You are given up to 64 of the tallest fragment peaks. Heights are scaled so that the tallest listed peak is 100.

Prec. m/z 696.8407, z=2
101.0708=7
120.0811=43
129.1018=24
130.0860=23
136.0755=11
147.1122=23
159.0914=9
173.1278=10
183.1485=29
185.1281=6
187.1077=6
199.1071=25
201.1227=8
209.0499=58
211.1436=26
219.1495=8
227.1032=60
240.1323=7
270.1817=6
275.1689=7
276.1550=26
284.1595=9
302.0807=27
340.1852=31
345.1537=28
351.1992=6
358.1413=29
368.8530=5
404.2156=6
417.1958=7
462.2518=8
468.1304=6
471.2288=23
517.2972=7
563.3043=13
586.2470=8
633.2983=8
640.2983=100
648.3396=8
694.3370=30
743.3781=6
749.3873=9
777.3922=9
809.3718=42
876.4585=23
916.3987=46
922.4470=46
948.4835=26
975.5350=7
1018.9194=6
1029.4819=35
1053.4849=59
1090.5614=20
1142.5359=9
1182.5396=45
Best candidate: LPEMLDMTSVEK (prob. 0.99)
Monoisotopic mass: 1391.6676 Da
Bond coverage: 10 of 11
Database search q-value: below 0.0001
Species: Liquorilactobacillus hordei
Neutral mass: 1391.667 Da
Order not shown by the fragments: S9-V10
Fragment ions: 129.1018: y1-H2O, 130.0860: y1-NH3, 147.1122: y1, 183.1485: a2, 187.1077: SV internal, 199.1071: PE-CO internal, 211.1436: b2, 227.1032: PE internal, 276.1550: y2, 340.1852: b3, 358.1413: PEM internal, 462.2518: y4, 471.2288: b4, 563.3043: y5, 640.2983: y11(2+), 694.3370: y6, 809.3718: y7, 922.4470: y8, 1053.4849: y9, 1182.5396: y10
Looks chimeric with: TSLDVVDITDSVK/2 at m/z 696.37, with 417.1958: b4, 777.3922: y7, 975.5350: y9, 1090.5614: y10

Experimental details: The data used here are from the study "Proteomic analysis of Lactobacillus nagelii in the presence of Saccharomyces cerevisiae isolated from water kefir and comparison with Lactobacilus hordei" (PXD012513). Peptides were produced with trypsin as the protease. These are HCD spectra acquired on Q Exactive HF.